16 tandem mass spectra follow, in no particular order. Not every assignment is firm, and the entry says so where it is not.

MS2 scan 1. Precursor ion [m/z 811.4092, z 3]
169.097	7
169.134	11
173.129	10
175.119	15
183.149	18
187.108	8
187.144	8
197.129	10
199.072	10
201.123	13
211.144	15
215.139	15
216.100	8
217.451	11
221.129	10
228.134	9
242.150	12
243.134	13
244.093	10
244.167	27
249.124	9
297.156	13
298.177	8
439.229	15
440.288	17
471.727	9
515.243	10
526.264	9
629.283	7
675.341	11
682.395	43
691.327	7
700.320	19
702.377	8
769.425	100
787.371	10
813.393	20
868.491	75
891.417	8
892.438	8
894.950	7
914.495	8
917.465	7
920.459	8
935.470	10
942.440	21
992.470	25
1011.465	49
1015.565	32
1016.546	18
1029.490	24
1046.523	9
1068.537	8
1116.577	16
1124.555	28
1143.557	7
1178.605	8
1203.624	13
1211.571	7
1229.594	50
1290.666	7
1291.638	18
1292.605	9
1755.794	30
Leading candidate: PISTDDALESLSSTFVSPAQAAPK
How sure: 99%
Peak annotations:
244.167 y2
682.395 y7
769.425 y8
868.491 y9
1015.565 y10
1203.624 y12
1290.666 y13
702.377 y14(2+)
211.144 b2
298.177 b3
629.283 b6
700.320 b7
813.393 b8
942.440 b9
1029.490 b10
1229.594 b12
1011.465 b10-H2O
1124.555 b11-H2O
1211.571 b12-H2O
183.149 a2
169.097 int PA
173.129 int IS-CO
187.108 int VS
201.123 int IS
215.139 int LE-CO
221.129 int TF-CO
243.134 int LE
249.124 int TF
297.156 int PAQ
439.229 int PAQAA

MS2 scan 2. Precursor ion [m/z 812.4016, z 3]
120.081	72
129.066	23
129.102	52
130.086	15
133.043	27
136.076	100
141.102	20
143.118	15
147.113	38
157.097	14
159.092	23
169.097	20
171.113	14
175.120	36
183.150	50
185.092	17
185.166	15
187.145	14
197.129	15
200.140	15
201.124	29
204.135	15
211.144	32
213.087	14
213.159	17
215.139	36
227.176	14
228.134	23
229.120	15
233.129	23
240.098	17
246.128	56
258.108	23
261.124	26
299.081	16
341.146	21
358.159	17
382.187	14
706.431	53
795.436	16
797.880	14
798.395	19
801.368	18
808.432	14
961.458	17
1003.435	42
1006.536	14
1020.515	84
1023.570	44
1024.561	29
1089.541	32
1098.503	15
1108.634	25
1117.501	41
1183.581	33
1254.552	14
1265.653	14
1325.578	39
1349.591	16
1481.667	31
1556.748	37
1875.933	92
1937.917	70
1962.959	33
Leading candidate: EQTLSPAIIGGLHNMAHSIEC[Carbamidomethyl]R via the M+1 peak
How sure: 90%
Peak annotations:
175.120 y1
801.368 y6
1003.435 y8
1117.501 y9
1254.552 y10
1481.667 y13
797.880 y14(2+)
1875.933 y17
1962.959 y18
258.108 b2
240.098 b2-H2O
341.146 b3-H2O
808.432 b16-H2O(2+)
228.134 int IGG
133.043 imm(C(cam))

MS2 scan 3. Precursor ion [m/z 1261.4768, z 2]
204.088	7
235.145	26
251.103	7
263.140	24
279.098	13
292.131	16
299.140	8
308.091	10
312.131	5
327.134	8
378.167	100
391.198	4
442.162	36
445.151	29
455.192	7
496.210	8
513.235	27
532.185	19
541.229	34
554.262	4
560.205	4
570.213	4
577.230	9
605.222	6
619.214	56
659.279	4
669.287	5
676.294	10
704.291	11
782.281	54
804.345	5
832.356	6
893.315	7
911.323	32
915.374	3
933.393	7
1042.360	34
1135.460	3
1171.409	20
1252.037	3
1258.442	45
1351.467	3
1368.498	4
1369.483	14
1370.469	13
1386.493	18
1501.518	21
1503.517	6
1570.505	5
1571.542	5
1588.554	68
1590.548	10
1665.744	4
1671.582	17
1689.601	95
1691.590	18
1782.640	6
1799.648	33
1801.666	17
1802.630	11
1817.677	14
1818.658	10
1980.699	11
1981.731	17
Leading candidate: VYDYYQTSDQSEMEYSSHC[Carbamidomethyl]E via the M+1 peak
How sure: 99%
Peak annotations:
308.091 y2
445.151 y3
532.185 y4
619.214 y5
782.281 y6
911.323 y7
1042.360 y8
1171.409 y9
1258.442 y10
1386.493 y11
1501.518 y12
1588.554 y13
1689.601 y14
1817.677 y15
1980.699 y16
263.140 b2
378.167 b3
541.229 b4
704.291 b5
832.356 b6
933.393 b7
1135.460 b9
893.315 y7-H2O
1368.498 y11-H2O
1369.483 y11-NH3
1571.542 y13-NH3
1671.582 y14-H2O
1799.648 y15-H2O
235.145 a2
513.235 a4
676.294 a5
251.103 int YS
279.098 int YD
292.131 int YQ
299.140 int YY-CO
312.131 int SSH
327.134 int YY
442.162 int YDY
455.192 int YYQ
605.222 int YDYY

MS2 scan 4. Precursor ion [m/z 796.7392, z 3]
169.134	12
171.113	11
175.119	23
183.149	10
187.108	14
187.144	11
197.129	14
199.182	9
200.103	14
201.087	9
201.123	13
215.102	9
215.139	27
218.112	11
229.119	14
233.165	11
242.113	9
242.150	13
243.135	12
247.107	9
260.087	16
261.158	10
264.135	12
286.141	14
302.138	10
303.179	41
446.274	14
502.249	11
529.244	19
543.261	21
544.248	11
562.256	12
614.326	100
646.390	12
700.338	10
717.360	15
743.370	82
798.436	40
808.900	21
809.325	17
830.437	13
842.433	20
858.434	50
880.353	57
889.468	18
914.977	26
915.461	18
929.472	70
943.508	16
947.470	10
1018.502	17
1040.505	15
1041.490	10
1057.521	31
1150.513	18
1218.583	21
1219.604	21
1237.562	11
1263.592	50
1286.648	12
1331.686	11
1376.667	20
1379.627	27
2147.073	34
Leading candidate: FGQN[Deamidated]GLVISSVDIQSVEPVDQR
How sure: 80%
Close rivals: something unlisted, 20%
Peak annotations:
175.119 y1
303.179 y2
614.326 y5
743.370 y6
842.433 y7
929.472 y8
1057.521 y9
717.360 b7
830.437 b8
1218.583 b12
1331.686 b13
1040.505 y9-NH3
700.338 b7-NH3
286.141 int N[Deamidated]GL

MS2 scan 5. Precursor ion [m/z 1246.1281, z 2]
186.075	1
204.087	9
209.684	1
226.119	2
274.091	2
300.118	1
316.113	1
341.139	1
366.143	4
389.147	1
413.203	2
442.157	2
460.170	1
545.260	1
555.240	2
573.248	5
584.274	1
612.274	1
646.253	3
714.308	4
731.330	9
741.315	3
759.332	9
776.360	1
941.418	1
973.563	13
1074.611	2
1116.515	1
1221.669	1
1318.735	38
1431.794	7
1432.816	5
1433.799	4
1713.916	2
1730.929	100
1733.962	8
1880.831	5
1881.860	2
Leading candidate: WSDEAGIPSDLPFTPSVSTIITR via the M+2 peak
How sure: 90%
Peak annotations:
973.563 y9
1074.611 y10
1221.669 y11
1318.735 y12
1431.794 y13
1730.929 y16
389.147 b3
646.253 b6
759.332 b7
1713.916 y16-NH3
741.315 b7-H2O
731.330 a7
300.118 int PSD
316.113 int DEA
413.203 int IPSD

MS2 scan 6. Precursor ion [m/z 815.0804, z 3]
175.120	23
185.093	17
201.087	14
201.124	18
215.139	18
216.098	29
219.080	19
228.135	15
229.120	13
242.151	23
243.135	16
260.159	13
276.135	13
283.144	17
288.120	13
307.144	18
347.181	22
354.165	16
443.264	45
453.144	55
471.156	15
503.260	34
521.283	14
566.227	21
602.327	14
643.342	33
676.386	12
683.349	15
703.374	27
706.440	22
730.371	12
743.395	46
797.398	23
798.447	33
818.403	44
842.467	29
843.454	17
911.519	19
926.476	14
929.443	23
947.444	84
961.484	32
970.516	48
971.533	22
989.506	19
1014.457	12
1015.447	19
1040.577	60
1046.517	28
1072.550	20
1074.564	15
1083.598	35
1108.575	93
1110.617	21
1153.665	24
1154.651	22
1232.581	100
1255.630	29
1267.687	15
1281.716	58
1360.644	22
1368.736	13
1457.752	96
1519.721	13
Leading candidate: K[Carbamidomethyl]LESDLVQIQGEVEDTVQEAR
How sure: 50%
Close rivals: KLE[Carbamidomethyl]SDLVQIQGEVEDTVQEAR, 10%; KLESD[Carbamidomethyl]LVQIQGEVEDTVQEAR, 10%; [Carbamidomethyl]-KLESDLVQIQGEVEDTVQEAR, 5%; something unlisted, 25%
Peak annotations under the best match:
175.120 y1
503.260 y4
602.327 y5
703.374 y6
818.403 y7
947.444 y8
1046.517 y9
1232.581 y11
1360.644 y12
743.395 b6
842.467 b7
970.516 b8
1083.598 b9
929.443 y8-H2O
307.144 b5-NH3(2+)

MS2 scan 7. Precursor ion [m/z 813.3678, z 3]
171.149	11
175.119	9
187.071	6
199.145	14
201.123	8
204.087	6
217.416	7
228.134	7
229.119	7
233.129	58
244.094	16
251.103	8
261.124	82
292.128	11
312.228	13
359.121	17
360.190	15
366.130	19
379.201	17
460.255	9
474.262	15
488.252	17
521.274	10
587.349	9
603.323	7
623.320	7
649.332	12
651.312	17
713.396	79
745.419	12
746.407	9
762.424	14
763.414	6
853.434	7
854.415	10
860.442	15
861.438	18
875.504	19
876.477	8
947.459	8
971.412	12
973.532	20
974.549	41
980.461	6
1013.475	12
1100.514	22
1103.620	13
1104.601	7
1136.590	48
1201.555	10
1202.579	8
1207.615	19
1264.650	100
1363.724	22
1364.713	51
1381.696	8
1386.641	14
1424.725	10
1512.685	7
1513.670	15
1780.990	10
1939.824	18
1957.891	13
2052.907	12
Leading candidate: YQC[Carbamidomethyl]TVGNEVGQTSC[Carbamidomethyl]DFLVTMK via the M+1 peak
How sure: 90%
Peak annotations:
379.201 y3
853.434 y7
1013.475 y8
1100.514 y9
1201.555 y10
1386.641 y12
292.128 b2
261.124 y2-NH3
460.255 y4-H2O

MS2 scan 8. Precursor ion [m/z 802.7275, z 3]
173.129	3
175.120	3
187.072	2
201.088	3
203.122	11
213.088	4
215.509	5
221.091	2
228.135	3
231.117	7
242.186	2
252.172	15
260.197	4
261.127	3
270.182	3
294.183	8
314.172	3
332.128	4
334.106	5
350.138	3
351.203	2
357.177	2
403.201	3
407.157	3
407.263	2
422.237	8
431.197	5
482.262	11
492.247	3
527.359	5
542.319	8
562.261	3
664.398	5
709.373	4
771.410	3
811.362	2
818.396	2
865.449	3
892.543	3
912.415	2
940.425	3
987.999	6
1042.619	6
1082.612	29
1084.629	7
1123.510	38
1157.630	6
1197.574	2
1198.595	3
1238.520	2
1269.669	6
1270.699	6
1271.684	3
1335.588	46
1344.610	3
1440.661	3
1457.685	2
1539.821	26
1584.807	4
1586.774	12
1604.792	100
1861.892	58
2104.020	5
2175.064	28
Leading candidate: VMAEIPEEQRLDESQIDAGFK via the M+1 peak
How sure: 90%
Peak annotations:
294.183 y2
351.203 y3
422.237 y4
865.449 y8
818.396 y14(2+)
1861.892 y16
987.999 y17(2+)
2104.020 y18
2175.064 y19
231.117 b2
431.197 b4
203.122 a2
403.201 a4
314.172 int AEI
332.128 int MAE
357.177 int QID

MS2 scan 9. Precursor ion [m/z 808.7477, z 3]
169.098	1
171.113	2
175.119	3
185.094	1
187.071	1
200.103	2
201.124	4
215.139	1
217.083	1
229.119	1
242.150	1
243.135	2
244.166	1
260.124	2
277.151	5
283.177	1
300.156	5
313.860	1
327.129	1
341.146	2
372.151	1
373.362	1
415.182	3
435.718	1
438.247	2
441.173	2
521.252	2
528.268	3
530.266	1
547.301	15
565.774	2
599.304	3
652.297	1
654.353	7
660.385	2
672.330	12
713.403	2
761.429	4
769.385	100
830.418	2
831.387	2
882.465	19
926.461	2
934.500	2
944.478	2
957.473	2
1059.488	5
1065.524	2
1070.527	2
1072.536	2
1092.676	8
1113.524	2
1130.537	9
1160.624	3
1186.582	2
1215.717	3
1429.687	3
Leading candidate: EGNASGTTLLDALDAILPPSRPTD
How sure: 90%
Peak annotations:
672.330 y6
769.385 y7
882.465 y8
187.071 b2
372.151 b4
831.387 b9
944.478 b10
1059.488 b11
1130.537 b12
1429.687 b15
217.083 y2-H2O
441.173 b5-H2O
926.461 b10-H2O
1113.524 b12-NH3
185.094 int PS
201.124 int LD-CO
215.139 int TL
229.119 int LD
260.124 int GTT
300.156 int LDA
415.182 int DALD
438.247 int PPSR

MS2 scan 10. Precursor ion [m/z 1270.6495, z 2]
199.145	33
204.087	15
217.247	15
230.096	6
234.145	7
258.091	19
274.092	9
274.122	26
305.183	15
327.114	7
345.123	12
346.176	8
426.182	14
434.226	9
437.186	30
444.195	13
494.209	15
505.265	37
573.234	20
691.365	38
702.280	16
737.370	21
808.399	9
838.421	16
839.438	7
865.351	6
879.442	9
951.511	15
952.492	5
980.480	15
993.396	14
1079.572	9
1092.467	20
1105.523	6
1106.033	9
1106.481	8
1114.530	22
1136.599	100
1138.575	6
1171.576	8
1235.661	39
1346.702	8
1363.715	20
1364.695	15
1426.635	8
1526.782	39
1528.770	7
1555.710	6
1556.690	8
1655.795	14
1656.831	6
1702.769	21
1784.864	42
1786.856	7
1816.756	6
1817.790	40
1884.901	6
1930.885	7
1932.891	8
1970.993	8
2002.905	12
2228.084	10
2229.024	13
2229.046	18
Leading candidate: VVLPC[Carbamidomethyl]SVEEYQVGQLFSVAEASK via the M+1 peak
How sure: 99%
Peak annotations:
234.145 y2
305.183 y3
434.226 y4
505.265 y5
691.365 y7
838.421 y8
951.511 y9
1079.572 y10
1136.599 y11
1235.661 y12
1363.715 y13
1526.782 y14
1655.795 y15
1784.864 y16
1970.993 y18
2228.084 y20
1114.530 y20(2+)
199.145 b2
1346.702 y13-NH3
1105.523 y20-H2O(2+)
1106.033 y20-NH3(2+)
230.096 int PC[Carbamidomethyl]-CO
258.091 int PC[Carbamidomethyl]
327.114 int PC[Carbamidomethyl]S-H2O
345.123 int PC[Carbamidomethyl]S
573.234 int PC[Carbamidomethyl]SVE
702.280 int PC[Carbamidomethyl]SVEE

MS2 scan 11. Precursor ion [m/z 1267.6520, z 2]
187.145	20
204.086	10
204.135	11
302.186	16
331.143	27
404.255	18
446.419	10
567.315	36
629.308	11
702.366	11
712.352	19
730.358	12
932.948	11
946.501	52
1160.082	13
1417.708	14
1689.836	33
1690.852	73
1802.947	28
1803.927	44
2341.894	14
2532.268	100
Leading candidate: TLGQC[Carbamidomethyl]GIIC[Carbamidomethyl]IEDLIHEIYTVGK via the M+2 peak
How sure: 90%
Peak annotations:
204.135 y2
404.255 y4
567.315 y5
946.501 y8
1802.947 y15
730.358 b7
712.352 b7-H2O
187.145 a2
702.366 a7
331.143 int C[Carbamidomethyl]GI

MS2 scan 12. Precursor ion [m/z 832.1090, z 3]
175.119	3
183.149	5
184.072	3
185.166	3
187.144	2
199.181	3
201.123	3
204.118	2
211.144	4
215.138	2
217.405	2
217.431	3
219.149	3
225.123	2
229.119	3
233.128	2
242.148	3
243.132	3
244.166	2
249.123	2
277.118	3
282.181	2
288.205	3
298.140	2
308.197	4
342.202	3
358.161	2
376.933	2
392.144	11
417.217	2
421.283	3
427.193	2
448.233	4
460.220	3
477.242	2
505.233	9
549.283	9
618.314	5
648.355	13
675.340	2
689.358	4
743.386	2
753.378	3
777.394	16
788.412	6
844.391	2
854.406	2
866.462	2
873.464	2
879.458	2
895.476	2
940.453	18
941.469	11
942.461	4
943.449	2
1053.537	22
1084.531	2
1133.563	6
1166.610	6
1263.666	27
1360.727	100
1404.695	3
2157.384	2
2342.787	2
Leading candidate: FEDLIVALMTPPIIYEVTC[Carbamidomethyl]LR via the M+1 peak
How sure: 99%
Peak annotations:
175.119 y1
288.205 y2
448.233 y3
549.283 y4
648.355 y5
777.394 y6
940.453 y7
1053.537 y8
1166.610 y9
1263.666 y10
1360.727 y11
277.118 b2
392.144 b3
505.233 b4
618.314 b5
788.412 b7
249.123 a2
183.149 int PI-CO
201.123 int VT
211.144 int PI
229.119 int DL
308.197 int PPI
342.202 int DLI
358.161 int EDL
417.217 int ALMT
421.283 int PPII

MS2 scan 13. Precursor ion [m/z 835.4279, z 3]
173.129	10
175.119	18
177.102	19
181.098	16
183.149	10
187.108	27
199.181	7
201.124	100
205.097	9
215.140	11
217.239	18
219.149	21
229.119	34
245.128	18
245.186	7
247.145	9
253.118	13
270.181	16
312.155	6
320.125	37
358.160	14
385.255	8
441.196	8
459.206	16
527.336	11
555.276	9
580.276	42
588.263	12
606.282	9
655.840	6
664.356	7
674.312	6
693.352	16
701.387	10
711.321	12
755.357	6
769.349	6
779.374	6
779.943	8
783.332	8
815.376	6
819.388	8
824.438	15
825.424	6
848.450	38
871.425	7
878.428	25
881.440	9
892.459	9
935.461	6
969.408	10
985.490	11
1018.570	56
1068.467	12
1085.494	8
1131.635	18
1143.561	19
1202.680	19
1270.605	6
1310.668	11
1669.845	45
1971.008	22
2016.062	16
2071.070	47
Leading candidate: GFDITWIDDTHALGLFSSPIAAR via the M+1 peak
How sure: 99%
Peak annotations:
175.119 y1
527.336 y5
701.387 y7
848.450 y8
1018.570 y10
1131.635 y11
1202.680 y12
892.459 y17(2+)
2071.070 y19
205.097 b2
320.125 b3
819.388 b15-H2O(2+)
177.102 a2

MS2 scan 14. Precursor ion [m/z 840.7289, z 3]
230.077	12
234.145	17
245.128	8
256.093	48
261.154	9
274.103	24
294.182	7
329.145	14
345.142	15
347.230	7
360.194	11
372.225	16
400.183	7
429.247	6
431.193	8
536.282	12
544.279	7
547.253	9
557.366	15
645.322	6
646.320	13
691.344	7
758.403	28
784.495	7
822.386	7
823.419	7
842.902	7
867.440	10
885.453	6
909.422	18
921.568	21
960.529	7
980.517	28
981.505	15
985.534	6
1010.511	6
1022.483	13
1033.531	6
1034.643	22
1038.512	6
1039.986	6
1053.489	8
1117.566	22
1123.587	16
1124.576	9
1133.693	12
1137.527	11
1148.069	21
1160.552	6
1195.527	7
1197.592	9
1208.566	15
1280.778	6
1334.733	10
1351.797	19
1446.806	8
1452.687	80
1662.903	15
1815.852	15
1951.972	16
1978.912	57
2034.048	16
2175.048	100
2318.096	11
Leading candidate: DTGAPVYMYEFQHPAYIFQNK via the M+1 peak
How sure: 90%
Peak annotations:
261.154 y2
536.282 y4
980.517 y8
1117.566 y9
842.902 y13(2+)
1815.852 y14
1978.912 y15
2175.048 y17
274.103 b3
345.142 b4
256.093 b3-H2O
360.194 int PVY

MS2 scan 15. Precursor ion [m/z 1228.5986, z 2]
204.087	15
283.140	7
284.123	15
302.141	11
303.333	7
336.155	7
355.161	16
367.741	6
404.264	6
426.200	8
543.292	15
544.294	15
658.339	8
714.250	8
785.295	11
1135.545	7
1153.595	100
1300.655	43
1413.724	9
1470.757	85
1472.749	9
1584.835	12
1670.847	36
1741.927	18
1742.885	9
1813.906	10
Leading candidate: EDDPGEAASLGLFPEFLESYLR via the M+1 peak
How sure: 90%
Peak annotations:
1153.595 y9
1300.655 y10
1413.724 y11
1470.757 y12
1670.847 y14
1741.927 y15
714.250 b7
785.295 b8
284.123 int PGE
355.161 int PGEA
426.200 int PGEAA

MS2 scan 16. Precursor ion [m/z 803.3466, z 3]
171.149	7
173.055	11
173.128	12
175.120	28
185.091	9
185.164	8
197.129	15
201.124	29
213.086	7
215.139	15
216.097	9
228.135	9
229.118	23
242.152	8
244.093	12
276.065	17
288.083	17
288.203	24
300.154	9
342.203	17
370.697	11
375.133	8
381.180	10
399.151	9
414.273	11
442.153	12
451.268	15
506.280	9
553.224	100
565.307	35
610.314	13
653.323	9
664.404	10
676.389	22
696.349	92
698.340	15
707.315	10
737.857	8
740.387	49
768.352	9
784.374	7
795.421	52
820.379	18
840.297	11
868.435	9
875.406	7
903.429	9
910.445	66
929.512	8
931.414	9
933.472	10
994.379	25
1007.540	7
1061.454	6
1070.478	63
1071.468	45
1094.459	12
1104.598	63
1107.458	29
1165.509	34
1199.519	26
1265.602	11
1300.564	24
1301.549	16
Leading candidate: DGDPGPEGDPGLTEC[Carbamidomethyl]DVMNYIR via the M+1 peak
How sure: 99%
Peak annotations:
175.120 y1
288.203 y2
451.268 y3
565.307 y4
696.349 y5
795.421 y6
910.445 y7
1070.478 y8
1199.519 y9
1300.564 y10
784.374 y13(2+)
707.315 y19(3+)
173.055 b2
288.083 b3
442.153 b5
840.297 b9
994.379 b11
1107.458 b12
185.091 int DP-CO
197.129 int LT-H2O
213.086 int DP
215.139 int LT
276.065 int C[Carbamidomethyl]D
375.133 int C[Carbamidomethyl]DV
381.180 int PGPE
399.151 int PEGD
553.224 int PGPEGD

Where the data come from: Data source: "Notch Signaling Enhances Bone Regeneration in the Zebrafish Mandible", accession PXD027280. organism=Danio rerio. The protease here was trypsin. The mass spectrometer was Q Exactive HF. Processing: isotope clusters collapsed and converted to charge 1; other peaks left as measured.